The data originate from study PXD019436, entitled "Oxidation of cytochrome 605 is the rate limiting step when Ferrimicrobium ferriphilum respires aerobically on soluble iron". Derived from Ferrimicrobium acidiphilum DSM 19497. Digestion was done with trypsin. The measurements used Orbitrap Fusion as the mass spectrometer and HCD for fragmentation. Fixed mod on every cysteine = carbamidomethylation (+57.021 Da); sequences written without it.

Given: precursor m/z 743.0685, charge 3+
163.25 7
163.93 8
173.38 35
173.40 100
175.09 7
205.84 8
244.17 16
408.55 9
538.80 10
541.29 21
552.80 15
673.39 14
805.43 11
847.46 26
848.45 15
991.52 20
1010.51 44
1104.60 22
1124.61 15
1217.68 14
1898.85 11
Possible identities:
1) VPFNHPLWILYSSGTTGIPK | good
PTMs: none; Molecular formula: C107H159N25O27; Intensity explained: 43%; Bond coverage: 7 of 19; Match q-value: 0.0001; Precursor neutral mass: 2226.184 Da; Residues the ladder does not order: V1-L7, G14-I18, P19-K20
Annotation:
244.17  y(2)
552.80  b(9)^2
673.39  y(7)
805.43  b(7)
847.46  y(9)
991.52  b(8)
1010.51  y(10)
1104.60  b(9)
1217.68  b(10)